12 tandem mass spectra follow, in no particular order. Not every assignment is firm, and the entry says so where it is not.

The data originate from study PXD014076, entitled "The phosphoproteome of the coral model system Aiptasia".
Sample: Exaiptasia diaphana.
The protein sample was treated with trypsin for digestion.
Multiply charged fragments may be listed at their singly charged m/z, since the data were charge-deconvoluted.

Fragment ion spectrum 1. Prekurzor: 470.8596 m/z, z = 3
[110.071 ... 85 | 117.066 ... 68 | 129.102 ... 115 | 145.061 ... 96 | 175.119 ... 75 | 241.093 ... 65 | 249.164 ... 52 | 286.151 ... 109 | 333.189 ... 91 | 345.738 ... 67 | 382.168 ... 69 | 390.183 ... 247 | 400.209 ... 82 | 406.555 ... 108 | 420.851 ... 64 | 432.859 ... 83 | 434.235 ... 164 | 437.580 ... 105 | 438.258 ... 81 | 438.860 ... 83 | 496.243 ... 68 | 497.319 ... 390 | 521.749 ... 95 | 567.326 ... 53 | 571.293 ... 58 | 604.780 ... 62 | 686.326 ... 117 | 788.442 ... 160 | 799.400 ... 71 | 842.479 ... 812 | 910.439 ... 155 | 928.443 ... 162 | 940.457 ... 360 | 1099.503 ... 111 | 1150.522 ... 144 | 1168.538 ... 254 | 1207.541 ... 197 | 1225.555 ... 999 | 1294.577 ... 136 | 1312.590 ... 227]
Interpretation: SGS[Phospho]GNELDHTGTR
Confidence in the match: 85%
Next best: S[Phospho]GSGNELDHTGTR (prob. 10%)
Error: -0.2 ppm
What each peak is under the best match: 110.071 is imm. H, 117.066 is a2, 145.061 is b2, 175.119 is y1, 286.151 is y5++, 333.189 is y3, 400.209 is y7++, 434.235 is y4, 521.749 is y9++, 571.293 is y5, 686.326 is y6, 799.400 is y7, 910.439 is y8-H2O, 928.443 is y8, 1099.503 is y10, 1168.538 is y11-H3PO4, 1225.555 is y12-H3PO4

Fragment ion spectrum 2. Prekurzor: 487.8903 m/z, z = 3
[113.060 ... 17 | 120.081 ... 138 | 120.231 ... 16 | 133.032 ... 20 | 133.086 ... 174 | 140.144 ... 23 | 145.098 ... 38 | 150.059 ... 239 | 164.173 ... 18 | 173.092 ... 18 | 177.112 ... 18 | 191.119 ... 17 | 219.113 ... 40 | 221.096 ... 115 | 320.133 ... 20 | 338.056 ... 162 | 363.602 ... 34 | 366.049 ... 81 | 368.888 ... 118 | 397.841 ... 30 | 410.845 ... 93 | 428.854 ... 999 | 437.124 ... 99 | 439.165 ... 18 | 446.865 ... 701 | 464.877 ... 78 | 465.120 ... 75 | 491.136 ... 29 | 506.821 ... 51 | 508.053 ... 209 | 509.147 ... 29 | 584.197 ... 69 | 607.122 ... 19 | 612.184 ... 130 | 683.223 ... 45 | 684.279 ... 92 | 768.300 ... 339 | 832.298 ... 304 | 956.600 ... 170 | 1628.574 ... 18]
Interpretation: unassigned

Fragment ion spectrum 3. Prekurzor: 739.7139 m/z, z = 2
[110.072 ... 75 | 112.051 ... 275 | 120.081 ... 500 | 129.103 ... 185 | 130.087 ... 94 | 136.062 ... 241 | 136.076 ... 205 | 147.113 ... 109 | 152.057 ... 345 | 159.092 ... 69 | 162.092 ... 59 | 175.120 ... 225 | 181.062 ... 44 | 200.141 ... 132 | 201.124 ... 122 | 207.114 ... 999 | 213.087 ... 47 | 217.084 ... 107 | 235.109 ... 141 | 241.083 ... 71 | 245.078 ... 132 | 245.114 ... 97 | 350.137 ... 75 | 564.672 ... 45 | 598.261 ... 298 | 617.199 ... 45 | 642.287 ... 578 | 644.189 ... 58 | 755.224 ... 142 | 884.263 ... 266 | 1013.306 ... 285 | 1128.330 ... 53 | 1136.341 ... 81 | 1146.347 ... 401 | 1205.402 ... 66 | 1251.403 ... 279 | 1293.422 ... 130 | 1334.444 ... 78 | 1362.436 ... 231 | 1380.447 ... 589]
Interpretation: MMC[Carbamidomethyl]S[Phospho]GEMGS[Phospho]GSGK
Confidence in the match: 20%
Next best: MMC[Carbamidomethyl]S[Phospho]GEMGSGS[Phospho]GK (prob. 5%); something unlisted (prob. 75%)
What each peak is under the best match: 129.103 is y1-H2O, 130.087 is y1-NH3, 147.113 is y1, 245.078 is b2-H2O

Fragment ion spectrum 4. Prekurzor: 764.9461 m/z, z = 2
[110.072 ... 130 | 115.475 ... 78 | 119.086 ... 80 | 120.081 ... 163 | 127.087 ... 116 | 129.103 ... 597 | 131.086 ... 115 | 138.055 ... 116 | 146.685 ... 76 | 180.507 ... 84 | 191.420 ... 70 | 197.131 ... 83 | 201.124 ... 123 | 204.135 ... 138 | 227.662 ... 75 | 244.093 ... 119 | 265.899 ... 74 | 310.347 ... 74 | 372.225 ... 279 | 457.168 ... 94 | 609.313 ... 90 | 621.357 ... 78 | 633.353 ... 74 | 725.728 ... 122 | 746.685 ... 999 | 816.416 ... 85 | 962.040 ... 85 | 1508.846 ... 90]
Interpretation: no confident match

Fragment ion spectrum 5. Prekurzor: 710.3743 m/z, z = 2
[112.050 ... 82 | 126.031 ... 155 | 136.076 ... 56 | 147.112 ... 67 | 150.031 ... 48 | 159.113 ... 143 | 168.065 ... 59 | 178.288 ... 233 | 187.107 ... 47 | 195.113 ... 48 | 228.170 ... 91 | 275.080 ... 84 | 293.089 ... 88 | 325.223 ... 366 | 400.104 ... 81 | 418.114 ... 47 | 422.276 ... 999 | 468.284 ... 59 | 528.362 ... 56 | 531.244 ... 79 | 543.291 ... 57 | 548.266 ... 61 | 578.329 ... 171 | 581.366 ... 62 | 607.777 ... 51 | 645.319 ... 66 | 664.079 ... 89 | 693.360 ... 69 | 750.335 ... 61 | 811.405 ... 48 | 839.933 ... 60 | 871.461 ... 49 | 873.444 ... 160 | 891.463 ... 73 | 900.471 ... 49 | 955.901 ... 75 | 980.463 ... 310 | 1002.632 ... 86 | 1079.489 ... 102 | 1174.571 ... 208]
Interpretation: no confident match

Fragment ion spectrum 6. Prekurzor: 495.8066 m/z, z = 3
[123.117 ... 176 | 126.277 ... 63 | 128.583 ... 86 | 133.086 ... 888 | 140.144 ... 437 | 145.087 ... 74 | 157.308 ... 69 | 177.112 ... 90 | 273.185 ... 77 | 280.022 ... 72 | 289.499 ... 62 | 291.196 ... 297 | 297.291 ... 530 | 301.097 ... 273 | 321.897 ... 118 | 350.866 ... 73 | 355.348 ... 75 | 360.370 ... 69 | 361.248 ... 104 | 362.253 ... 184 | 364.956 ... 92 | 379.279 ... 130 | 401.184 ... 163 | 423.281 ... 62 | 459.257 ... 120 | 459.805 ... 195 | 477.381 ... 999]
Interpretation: no peptide assigned

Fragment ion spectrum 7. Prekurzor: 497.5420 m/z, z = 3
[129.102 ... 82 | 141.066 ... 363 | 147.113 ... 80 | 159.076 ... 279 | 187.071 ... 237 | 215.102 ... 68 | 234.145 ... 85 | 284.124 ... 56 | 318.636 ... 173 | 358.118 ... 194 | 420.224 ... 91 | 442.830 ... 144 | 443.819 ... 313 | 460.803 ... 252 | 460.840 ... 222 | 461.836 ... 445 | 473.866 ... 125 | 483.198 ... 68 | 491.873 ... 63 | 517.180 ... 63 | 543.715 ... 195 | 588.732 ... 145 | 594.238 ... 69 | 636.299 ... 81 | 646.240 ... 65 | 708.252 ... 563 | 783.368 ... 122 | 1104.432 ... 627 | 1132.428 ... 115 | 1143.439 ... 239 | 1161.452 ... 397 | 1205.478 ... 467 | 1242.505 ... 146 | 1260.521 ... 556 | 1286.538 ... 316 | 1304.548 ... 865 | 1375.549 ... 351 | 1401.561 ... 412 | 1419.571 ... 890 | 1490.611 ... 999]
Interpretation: unassigned

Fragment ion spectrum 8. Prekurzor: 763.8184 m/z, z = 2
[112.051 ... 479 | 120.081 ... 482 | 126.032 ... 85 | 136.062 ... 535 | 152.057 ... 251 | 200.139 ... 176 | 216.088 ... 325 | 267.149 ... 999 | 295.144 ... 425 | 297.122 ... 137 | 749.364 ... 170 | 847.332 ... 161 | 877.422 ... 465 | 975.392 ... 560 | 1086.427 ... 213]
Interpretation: FFEQGAFEQTS[Phospho]R
Confidence in the match: 65%
Next best: FFEQGAFEQT[Phospho]SR (prob. 25%)
What each peak is under the best match: 120.081 is imm. F, 267.149 is a2, 295.144 is b2, 749.364 is y6-H3PO4, 847.332 is y6, 877.422 is y8-H3PO4, 975.392 is y8, 1086.427 is y9-NH3

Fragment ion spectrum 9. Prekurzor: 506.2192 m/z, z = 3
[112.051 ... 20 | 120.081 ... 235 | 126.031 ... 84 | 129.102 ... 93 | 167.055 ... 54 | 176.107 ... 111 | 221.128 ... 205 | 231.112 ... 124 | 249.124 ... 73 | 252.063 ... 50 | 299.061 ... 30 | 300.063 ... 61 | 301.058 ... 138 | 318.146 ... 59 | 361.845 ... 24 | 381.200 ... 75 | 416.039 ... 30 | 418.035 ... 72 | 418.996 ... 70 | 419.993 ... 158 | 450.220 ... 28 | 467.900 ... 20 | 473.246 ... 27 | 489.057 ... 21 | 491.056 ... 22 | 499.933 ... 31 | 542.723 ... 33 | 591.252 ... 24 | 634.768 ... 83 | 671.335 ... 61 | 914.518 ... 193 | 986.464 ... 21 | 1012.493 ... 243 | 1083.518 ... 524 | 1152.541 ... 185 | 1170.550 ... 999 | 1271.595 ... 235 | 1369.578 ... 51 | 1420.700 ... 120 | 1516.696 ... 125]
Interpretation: FTSPSTSSKDHS[Phospho]R
Confidence in the match: 70%
Next best: FTSPSTS[Phospho]SKDHSR (prob. 5%); something unlisted (prob. 25%)
What each peak is under the best match: 120.081 is imm. F, 221.128 is a2, 231.112 is b2-H2O, 249.124 is b2, 318.146 is b3-H2O, 381.200 is y3-H3PO4, 450.220 is y8-H3PO4++, 542.723 is y9++, 591.252 is y10++, 634.768 is y11++, 986.464 is y9-H3PO4, 1083.518 is y10-H3PO4, 1170.550 is y11-H3PO4, 1271.595 is y12-H3PO4, 1369.578 is y12

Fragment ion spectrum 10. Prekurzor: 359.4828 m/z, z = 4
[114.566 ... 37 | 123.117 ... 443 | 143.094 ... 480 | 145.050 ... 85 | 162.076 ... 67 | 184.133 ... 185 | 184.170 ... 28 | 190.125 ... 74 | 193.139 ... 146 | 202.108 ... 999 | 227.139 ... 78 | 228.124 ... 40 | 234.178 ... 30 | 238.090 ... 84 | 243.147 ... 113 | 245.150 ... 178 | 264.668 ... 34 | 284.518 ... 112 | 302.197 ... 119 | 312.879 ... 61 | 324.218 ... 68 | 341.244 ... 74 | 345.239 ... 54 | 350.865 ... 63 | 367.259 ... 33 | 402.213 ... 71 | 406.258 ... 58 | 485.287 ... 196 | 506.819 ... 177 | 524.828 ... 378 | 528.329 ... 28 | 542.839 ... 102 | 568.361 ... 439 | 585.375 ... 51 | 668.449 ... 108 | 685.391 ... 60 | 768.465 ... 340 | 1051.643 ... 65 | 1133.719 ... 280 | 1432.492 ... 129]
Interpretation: none found

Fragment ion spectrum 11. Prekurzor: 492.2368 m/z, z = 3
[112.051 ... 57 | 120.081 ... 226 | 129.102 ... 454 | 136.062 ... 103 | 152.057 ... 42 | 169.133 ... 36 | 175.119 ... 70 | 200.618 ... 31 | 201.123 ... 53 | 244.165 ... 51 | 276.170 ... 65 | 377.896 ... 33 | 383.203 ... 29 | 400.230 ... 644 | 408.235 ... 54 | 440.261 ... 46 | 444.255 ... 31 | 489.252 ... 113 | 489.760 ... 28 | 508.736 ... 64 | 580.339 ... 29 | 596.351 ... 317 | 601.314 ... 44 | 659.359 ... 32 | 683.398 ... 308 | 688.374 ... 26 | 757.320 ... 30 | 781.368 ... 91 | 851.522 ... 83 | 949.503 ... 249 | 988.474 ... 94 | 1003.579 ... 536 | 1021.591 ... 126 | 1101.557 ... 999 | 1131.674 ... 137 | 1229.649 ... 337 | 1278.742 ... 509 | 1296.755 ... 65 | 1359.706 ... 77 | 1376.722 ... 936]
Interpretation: FKLS[Phospho]RS[Phospho]PVPQR
Confidence in the match: 85%
Next best: something unlisted (prob. 15%)
Error: -0.6 ppm
What each peak is: 120.081 is imm. F, 175.119 is y1, 200.618 is y3++, 276.170 is b2, 383.203 is y3-NH3, 400.230 is y3, 489.252 is b8-H3PO4++, 596.351 is y5, 781.368 is b6-H3PO4, 988.474 is y8-H3PO4, 1101.557 is y9-H3PO4, 1229.649 is y10-H3PO4

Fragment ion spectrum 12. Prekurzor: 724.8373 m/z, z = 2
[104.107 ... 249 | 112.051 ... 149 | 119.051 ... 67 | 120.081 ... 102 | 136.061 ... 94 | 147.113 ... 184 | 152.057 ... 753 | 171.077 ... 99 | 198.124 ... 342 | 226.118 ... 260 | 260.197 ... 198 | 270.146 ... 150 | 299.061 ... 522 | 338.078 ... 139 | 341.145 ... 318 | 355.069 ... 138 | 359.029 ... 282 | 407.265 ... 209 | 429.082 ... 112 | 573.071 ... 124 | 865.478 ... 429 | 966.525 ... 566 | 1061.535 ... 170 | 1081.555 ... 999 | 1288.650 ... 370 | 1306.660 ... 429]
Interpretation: TS[Phospho]VDTGNSSIFIK
Confidence in the match: 70%
Next best: T[Phospho]SVDTGNSSIFIK (prob. 30%)
What each peak is under the best match: 120.081 is imm. F, 147.113 is y1, 171.077 is b2-H3PO4, 260.197 is y2, 270.146 is b3-H3PO4, 407.265 is y3, 865.478 is y8, 966.525 is y9, 1081.555 is y10